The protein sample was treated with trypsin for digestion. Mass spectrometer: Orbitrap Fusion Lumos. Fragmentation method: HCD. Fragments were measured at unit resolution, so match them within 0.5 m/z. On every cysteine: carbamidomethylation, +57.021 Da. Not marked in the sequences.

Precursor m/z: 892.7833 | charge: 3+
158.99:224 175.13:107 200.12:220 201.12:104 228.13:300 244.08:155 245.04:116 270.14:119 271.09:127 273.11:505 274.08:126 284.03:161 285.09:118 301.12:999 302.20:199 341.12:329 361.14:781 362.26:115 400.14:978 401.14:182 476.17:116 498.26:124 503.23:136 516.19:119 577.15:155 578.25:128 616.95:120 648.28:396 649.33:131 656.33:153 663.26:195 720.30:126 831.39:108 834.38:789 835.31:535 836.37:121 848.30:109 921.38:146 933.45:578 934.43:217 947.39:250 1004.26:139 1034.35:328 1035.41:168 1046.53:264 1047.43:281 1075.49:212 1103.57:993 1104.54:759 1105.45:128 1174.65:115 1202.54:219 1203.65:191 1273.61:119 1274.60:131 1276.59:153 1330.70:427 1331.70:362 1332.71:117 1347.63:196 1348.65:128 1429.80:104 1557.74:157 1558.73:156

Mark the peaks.
158.99 is immonium W, 175.13 is y1, 273.11 is a2, 284.03 is b2-NH3, 301.12 is b2, 361.14 is y2, 362.26 is y2 M+1, 400.14 is b3, 401.14 is b3 M+1, 476.17 is y3, 577.15 is y4, 648.28 is y5, 649.33 is y5 M+1, 834.38 is y6, 835.31 is y6 M+1, 933.45 is y7 or b8, 1046.53 is y8, 1103.57 is y9, 1104.54 is y9 M+1, 1202.54 is y10, 1203.65 is y10 M+1, 1273.61 is y11, 1330.70 is y12, 1331.70 is y12 M+1, 1429.80 is y13, 1557.74 is y15, 1558.73 is y15 M+1

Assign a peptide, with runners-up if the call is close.
1) NWVPTAYTWGAVGAVGLVWATDWR - 0.99

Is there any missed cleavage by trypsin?
Zero missed sites.

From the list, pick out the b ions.
b2 and b3.

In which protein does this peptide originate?
Cytochrome b-c1 complex subunit 10 (UQCR11, O14957), residues 16 to 39.